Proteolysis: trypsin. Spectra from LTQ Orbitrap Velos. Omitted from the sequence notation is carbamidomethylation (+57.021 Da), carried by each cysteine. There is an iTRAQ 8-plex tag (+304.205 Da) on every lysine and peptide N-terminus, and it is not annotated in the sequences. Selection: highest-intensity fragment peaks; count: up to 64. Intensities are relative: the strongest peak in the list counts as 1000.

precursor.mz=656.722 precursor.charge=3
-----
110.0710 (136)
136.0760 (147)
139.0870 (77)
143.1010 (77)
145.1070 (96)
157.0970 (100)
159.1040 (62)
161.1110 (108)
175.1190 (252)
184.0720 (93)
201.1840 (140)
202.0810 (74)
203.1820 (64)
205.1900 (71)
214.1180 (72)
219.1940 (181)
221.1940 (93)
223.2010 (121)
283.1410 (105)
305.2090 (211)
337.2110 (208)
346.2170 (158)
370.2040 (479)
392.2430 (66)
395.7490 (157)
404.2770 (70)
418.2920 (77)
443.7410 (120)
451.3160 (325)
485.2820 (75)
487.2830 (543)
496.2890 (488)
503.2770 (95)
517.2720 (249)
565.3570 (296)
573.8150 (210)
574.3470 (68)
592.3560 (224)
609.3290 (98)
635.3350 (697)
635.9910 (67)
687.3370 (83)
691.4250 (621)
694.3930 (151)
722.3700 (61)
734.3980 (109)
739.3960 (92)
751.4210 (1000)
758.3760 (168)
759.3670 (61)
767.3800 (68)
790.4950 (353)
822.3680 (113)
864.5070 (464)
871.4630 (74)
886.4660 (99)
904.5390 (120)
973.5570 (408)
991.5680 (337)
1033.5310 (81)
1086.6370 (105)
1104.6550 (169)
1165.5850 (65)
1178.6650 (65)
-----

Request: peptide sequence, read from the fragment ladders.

For the precursor at m/z 656.722 in charge state 3+, the neutral mass is 1967.144 Da.

The y series is read from the C-terminus and starts from water plus a proton (19.018):
y1 451.3160: +432.2982 = K(+304.21)
y2 565.3570: +114.0410 = N
y3 694.3930: +129.0360 = E
y4 751.4210: +57.0280 = G
y5 864.5070: +113.0860 = L/I
y? 1178.6650: +314.1580 = a gap, not read here
Subtracting the last y ion from MH+: 789.49 = a gap, not read here

b-ion ladder, read starting at the N-terminus, from a single proton (1.007):
b1 392.2430: +391.2357 = S with the terminal +304.21
b3 592.3560: +200.1130 = possibly L/I + S, or T + V (order not shown)
b4 691.4250: +99.0690 = V
b5 790.4950: +99.0700 = V
b6 904.5390: +114.0440 = N
b7 991.5680: +87.0290 = S
b8 1104.6550: +113.0870 = L/I

Partial sequence: S<gap 200.1130>VVNSLLGENK. L is written for L/I.

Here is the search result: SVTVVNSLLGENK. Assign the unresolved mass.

Gap 200.1130 -> VT (200.116)
Peptide mass: 1967.151 Da (calculated).

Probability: 0.99
Fragment matches: 451.3160 y_1 | 565.3570 y_2 | 694.3930 y_3 | 751.4210 y_4 | 864.5070 y_5 | 1178.6650 y_8 | 392.2430 b_1 | 592.3560 b_3 | 691.4250 b_4 | 790.4950 b_5 | 904.5390 b_6 | 991.5680 b_7 | 1104.6550 b_8 | 734.3980 y_4-NH3 | 574.3470 b_3-H2O | 973.5570 b_7-H2O | 1086.6370 b_8-H2O | 184.0720 internal NS-H2O | 202.0810 internal NS | 214.1180 internal VN | 305.2090 tag ion